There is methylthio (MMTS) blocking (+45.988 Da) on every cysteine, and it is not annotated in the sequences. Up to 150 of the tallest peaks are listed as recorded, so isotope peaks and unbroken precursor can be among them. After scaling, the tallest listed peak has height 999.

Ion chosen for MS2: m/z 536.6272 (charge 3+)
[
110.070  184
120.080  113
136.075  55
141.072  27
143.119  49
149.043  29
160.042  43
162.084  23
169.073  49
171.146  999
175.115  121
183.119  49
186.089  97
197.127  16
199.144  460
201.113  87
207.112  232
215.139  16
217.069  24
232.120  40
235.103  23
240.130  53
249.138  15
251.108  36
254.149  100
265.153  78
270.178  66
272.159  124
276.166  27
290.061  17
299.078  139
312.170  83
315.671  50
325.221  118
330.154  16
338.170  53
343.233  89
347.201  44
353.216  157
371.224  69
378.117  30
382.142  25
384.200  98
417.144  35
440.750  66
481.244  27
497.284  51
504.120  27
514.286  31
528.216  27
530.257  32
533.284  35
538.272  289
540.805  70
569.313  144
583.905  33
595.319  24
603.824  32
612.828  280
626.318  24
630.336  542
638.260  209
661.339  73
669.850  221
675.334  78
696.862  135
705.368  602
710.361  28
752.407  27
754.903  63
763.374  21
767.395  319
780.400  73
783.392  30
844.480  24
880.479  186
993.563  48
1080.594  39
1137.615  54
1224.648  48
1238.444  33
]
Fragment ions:
m/z 276.166: y2 +TR
m/z 347.201: y3 +A
m/z 533.284: y4 +W
m/z 630.336: y5 +P
m/z 315.671: y5++
m/z 767.395: y6 +H
m/z 384.200: y6++
m/z 880.479: y7 +I
m/z 993.563: y8 +I
m/z 497.284: y8++
m/z 1080.594: y9 +S
m/z 540.805: y9++
m/z 1137.615: y10 +G
m/z 569.313: y10++
m/z 1224.648: y11 +S
m/z 612.828: y11++
m/z 669.850: y12++ +N
m/z 705.368: y13++ +A
m/z 754.903: y14++ +V
m/z 199.144: b2 +VV
m/z 270.178: b3 +A
m/z 603.824: y11-H2O++
m/z 661.339: y12-NH3++
m/z 186.089: internal AN
m/z 110.070: immonium H
Assignment: VVANSGSIIHPWATR, secure
Modified residues: none
Elemental formula: C72H114N22O20
Monoisotopic mass: 1606.8580 Da
Explained intensity: 46%
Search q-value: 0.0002
Protein match: Carboxylic ester hydrolase (ACE-3, F6LW95)
Residues: 239-253
Neutral mass: 1606.860 Da
Order taken from the database: T14-R15

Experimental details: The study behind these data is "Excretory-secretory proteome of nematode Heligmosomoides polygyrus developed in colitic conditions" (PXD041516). The sample was taken from Heligmosomoides polygyrus bakeri. Recorded for this sample: material: excretory-secretory products; time: L4 stage (6 days post infection). Digestion protease: trypsin. The instrument used was LTQ Orbitrap Elite.